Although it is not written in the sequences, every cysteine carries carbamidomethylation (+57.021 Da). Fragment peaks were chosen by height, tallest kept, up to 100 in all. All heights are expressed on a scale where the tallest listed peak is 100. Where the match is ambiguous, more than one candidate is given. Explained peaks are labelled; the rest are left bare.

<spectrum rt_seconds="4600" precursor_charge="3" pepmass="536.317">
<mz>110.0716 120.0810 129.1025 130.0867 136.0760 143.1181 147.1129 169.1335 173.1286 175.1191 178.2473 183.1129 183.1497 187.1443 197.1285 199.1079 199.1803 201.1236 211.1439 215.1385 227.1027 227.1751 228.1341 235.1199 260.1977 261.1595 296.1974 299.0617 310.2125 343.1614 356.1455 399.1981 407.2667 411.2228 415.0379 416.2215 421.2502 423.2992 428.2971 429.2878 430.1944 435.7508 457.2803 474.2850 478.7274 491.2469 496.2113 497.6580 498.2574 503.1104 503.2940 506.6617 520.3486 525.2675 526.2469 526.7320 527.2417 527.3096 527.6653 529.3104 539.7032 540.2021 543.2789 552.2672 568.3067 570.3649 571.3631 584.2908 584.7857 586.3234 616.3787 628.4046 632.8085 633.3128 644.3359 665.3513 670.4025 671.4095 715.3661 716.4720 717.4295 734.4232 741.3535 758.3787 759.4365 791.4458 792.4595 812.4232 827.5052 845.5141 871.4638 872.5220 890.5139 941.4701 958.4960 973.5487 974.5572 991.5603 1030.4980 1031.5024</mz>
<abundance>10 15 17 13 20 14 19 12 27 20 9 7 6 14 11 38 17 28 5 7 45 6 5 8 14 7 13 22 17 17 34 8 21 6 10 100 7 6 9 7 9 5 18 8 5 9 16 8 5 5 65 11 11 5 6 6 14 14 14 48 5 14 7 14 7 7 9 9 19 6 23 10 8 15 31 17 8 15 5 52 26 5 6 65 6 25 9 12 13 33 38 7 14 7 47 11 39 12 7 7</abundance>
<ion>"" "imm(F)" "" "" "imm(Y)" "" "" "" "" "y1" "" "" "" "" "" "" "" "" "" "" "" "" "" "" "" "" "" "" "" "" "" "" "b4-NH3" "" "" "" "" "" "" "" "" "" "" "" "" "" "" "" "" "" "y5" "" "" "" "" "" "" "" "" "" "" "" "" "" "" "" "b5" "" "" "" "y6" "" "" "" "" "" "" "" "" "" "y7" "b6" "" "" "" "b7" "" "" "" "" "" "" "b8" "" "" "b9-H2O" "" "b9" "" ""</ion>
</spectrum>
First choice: KPVVFYGVTISGIAR
Confidence: 99%
Elemental formula: C76H123N19O19 | Calculated monoisotopic mass: 1605.9243 Da | Precursor neutral mass: 1605.929 Da | Order taken from the database: K1-F5, S11-A14

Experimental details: Source species: Moorella thermoacetica ATCC 39073. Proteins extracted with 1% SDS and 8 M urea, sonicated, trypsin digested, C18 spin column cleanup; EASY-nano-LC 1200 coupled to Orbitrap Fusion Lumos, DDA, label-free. Conditions of this sample: strain: ATCC 39073. Proteins were subjected to digestion with trypsin. Instrument: Orbitrap Fusion Lumos (fragmentation by HCD).